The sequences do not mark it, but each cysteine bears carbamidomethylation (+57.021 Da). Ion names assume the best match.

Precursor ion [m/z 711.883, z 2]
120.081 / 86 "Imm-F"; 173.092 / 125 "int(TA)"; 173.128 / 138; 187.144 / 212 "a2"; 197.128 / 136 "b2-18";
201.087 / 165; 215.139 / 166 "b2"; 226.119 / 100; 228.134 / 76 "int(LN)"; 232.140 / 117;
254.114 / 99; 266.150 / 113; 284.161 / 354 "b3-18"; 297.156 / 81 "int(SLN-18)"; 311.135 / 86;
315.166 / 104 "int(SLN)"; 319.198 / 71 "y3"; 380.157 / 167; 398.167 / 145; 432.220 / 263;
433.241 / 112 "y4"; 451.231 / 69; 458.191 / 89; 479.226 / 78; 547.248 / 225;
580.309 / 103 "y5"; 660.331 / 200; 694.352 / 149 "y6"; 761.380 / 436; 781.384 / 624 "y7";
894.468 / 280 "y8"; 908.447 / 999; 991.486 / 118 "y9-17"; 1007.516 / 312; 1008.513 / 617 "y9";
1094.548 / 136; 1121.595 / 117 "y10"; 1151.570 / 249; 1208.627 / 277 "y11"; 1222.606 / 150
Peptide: LTSLNLSNFNTAK
Confidence: very strong, 99%
Could also be: none close
Modified residues: none | Calculated monoisotopic mass: 1421.7514 Da | Matched intensity: 47% | Backbone bonds with an ion: 9 of 12 | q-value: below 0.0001 | Measured neutral mass: 1421.751 Da
Likely interfering peptide: EAAGSVFTLDAEGR/2 at m/z 711.85, with b2 201.09, y2 232.14, y4 432.22, y5 547.25, y6 660.33, y7 761.38, y8 908.45, y9 1007.52, y10 1094.55, y11 1151.57, y12 1222.61

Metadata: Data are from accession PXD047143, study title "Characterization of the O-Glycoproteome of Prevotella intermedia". The sample material stems from Prevotella intermedia ATCC 25611 = DSM 20706. Conditions of this sample: strain: ATCC 25611. Proteins were subjected to digestion with trypsin. These spectra were measured on Orbitrap Fusion Lumos.